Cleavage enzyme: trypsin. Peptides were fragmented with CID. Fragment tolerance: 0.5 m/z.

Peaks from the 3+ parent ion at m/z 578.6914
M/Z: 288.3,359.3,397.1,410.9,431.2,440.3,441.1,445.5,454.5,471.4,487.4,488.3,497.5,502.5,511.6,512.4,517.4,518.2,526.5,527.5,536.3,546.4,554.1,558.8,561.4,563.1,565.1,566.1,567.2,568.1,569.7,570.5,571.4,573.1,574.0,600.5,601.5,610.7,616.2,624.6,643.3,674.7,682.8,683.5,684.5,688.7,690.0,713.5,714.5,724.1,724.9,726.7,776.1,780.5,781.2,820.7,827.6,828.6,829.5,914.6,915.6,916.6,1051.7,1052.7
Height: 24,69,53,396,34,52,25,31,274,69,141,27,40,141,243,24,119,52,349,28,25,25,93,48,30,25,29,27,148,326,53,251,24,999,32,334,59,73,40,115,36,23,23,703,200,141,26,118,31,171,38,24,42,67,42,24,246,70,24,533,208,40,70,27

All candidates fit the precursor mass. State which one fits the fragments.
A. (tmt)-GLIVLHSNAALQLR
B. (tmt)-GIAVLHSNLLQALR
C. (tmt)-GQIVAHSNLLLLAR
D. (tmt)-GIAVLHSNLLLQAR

Choice B ((tmt)-GIAVLHSNLLQALR). Per candidate, the matched b and y ions number 6 for A, 21 for B, 5 for C and 18 for D.

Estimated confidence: confident
Assigned peaks: 573.1 = parent-H2O 3+ | 683.5 = b5 | 914.6 = y8 | 410.9 = b6 2+ | 526.5 = y9 2+ | 600.5 = y5 | 568.1 = b9 2+ | 454.5 = b7 2+ | 570.5 = b4 | 827.6 = y7 | 511.6 = b8 2+ | 915.6 = y8 13C | 684.5 = b5 13C | 724.1 = b12 2+ | 502.5 = b8-H2O 2+ | 688.7 = b11 2+ | 487.4 = y4 | 517.4 = y9-H2O 2+ | 713.5 = y6 | 624.6 = b10 2+ | 1051.7 = y9 | 828.6 = y7 13C | 359.3 = y3 | 471.4 = b3 | 601.5 = y5 13C | 714.5 = y6 13C | 488.3 = y4 13C | 1052.7 = y9 13C | 820.7 = b6 | 288.3 = y2 | 571.4 = b4 13C